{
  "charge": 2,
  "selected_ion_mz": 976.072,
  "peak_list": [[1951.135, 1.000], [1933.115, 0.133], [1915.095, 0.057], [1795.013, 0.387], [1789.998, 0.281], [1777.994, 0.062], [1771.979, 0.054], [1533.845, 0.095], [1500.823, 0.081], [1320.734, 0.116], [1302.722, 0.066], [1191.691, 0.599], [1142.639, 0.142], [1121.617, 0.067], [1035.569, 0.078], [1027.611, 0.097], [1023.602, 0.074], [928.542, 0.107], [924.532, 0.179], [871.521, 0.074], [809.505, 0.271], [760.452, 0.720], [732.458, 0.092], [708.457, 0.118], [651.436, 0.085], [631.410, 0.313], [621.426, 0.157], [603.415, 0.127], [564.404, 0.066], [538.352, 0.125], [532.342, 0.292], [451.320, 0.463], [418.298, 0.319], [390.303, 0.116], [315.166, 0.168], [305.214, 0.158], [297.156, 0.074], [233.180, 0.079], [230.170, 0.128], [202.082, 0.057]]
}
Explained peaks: 451.320: y1, 564.404: y2, 621.426: y3, 708.457: y4, 809.505: y5, 924.532: y6, 1023.602: y7, 1191.691: y9, 1320.734: y10, 1533.845: y12, 418.298: b1, 532.342: b2, 631.410: b3, 760.452: b4, 928.542: b6, 1027.611: b7, 1142.639: b8, 1500.823: b12, 1302.722: y10-H2O, 390.303: a1, 603.415: a3, 732.458: a4, 1951.135: p, 305.214: tag ion
ID: [TMTpro]-LNVEPAVDTSGIK[TMTpro], very strong
PTMs: a TMTpro tag on the N-terminus and a TMTpro tag on K13
Molecular formula: C74[13C]14H149N17[15N]4O27
Calculated mass: 1950.1283 Da
Share of listed intensity explained: 75%
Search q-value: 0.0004
Protein: Filamin-A isoform X1 (FLNA, A0A9F2N943)
Residues: 1255-1267
Precursor neutral mass: 1950.129 Da
Order not shown by the fragments: P5-A6

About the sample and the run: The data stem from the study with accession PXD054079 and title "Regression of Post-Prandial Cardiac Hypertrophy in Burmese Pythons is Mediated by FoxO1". The sample under study is from Python bivittatus. Sample conditions: material: heart ventricle tissue; mixed: pooled feeding timepoints (TMT multiplex). Proteolysis: trypsin. Instrument = Q Exactive HF-X. Fragment m/z values are singly charged equivalents where a charge could be assigned, and as recorded otherwise.